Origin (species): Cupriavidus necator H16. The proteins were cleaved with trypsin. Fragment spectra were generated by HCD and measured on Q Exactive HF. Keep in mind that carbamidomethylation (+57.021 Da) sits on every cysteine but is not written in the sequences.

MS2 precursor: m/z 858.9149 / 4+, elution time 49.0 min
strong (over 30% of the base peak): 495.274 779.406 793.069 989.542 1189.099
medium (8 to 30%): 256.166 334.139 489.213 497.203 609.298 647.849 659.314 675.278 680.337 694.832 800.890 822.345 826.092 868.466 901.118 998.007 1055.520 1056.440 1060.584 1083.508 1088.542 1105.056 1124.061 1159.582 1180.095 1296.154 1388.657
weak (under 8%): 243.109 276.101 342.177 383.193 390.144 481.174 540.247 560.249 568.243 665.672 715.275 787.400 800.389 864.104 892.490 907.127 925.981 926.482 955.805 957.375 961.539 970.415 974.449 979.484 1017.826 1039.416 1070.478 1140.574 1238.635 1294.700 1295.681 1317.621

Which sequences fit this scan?
- AYFDAM(+15.99)QNVPAVDGSN(+0.98)GRDIPHAPIVASFAER (very high)

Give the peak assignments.
609.298: y5; 680.337: y6; 779.406: y7; 892.490: y8; 989.542: y9; 495.274: y9++; 1060.584: y10; 1294.700: y12; 647.849: y12++; 868.466: y16++; 925.981: y17++; 998.007: y19++; 665.672: y19+++; 1055.520: y20++; 1105.056: y21++; 1140.574: y22++; 1189.099: y23++; 793.069: y23+++; 1238.635: y24++; 826.092: y24+++; 864.104: y25+++; 955.805: y27+++; 979.484: y28+++; 1017.826: y29+++; 800.389: y30++++; 497.203: b4; 568.243: b5; 715.275: b6; 957.375: b8; 1056.440: b9; 1180.095: y23-H2O++; 1039.416: b9-NH3; 540.247: a5; 243.109: int(QN); 276.101: int(M(+15.99)Q); 334.139: int(FDA); 342.177: int(QNV); 383.193: int(PAVD); 390.144: int(M(+15.99)QN); 481.174: int(FDAM(+15.99)); 489.213: int(M(+15.99)QNV); 926.482: y17++ M+1